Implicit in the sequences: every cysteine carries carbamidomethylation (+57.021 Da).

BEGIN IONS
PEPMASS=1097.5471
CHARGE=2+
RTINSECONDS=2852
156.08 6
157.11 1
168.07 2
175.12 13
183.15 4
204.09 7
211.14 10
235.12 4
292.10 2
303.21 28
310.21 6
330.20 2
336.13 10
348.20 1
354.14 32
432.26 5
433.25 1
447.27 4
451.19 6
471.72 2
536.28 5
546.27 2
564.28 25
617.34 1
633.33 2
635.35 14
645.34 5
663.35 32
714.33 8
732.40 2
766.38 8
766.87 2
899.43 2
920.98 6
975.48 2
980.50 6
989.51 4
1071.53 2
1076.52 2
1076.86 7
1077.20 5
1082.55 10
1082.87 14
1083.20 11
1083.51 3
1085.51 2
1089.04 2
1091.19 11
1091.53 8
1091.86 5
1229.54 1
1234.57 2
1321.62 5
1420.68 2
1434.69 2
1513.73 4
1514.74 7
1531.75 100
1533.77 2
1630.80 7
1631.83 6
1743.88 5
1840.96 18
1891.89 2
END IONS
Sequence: TDHPLVPISCVNEVTNDKR - 0.99
Mods: only the fixed ones
Calculated monoisotopic mass: 2193.0848 Da
Backbone bonds with an ion: 13 of 18
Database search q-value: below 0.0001
Stretches of unproven order: T1-D2, C10-V11, N12-E13, T15-D17
Assigned peaks:
157.11  y1-18
175.12  y1
183.15  int(PL-28)
211.14  int(PL)
235.12  int(HP)
303.21  y2
310.21  int(PLV)
336.13  b3-18
348.20  int(HPL)
354.14  b3
447.27  int(HPLV)
451.19  b4
536.28  a5
546.27  b5-18
564.28  b5
633.33  y5
635.35  a6
645.34  b6-18
663.35  b6
732.40  y6
766.38  y13^2
920.98  y16^2
975.48  y8
980.50  y17-18^2
989.51  y17^2
1089.04  precursor-17^2
1234.57  y10
1321.62  y11
1434.69  y12
1514.74  y13-17
1531.75  y13
1840.96  y16
1891.89  b17

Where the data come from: Sample: Dreissena polymorpha. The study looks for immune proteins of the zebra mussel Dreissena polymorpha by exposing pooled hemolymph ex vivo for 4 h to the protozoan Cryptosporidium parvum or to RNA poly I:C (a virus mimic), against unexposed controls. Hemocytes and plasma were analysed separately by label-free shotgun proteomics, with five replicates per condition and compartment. Proteolysis was carried out with trypsin. The experiment used Q Exactive HF as its mass spectrometer.